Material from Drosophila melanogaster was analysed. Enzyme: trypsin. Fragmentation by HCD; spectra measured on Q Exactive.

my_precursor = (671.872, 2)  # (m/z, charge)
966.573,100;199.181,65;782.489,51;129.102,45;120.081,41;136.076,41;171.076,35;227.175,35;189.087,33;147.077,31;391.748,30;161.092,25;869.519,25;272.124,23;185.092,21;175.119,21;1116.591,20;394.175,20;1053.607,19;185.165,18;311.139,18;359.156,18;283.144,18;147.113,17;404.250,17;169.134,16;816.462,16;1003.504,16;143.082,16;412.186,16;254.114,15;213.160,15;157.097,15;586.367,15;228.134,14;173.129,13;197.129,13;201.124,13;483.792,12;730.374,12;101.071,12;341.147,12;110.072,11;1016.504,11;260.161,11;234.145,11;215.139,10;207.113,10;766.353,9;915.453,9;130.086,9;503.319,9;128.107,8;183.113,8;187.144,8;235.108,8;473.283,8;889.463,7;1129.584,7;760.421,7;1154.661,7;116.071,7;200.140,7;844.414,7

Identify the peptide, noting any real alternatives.
TSTSPSPVLNALR, 99%

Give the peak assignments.
175.119 [y1], 473.283 [y4], 586.367 [y5], 782.489 [y7], 391.748 [y7^2], 869.519 [y8], 966.573 [y9], 483.792 [y9^2], 1053.607 [y10], 1154.661 [y11], 189.087 [b2], 171.076 [b2-H2O], 272.124 [b3-H2O], 359.156 [b4-H2O], 161.092 [a2]